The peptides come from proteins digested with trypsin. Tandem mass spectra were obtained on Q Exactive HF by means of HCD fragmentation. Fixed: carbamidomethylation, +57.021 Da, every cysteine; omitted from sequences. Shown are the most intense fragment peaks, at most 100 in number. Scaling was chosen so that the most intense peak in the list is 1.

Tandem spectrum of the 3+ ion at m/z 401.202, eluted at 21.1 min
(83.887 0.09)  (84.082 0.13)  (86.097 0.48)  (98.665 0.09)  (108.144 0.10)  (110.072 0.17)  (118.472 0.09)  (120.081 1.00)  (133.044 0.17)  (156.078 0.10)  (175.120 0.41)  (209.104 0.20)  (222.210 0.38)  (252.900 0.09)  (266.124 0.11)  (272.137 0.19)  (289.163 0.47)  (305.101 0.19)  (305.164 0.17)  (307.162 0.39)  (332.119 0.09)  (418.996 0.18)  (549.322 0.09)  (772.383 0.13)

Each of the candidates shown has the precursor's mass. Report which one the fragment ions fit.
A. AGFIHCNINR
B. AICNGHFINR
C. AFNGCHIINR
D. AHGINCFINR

AHGINCFINR, option D. Ion matches (b and y): 2 for A, 3 for B, 2 for C and 5 for D.

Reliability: 99%
Identified fragments:
- 120.081: imm. F
- 86.097: imm. L/I
- 289.163: y2
- 175.120: y1
- 209.104: b2
- 272.137: y2-NH3
- 133.044: imm. C(cam)
- 110.072: imm. H
- 266.124: b3
- 549.322: y4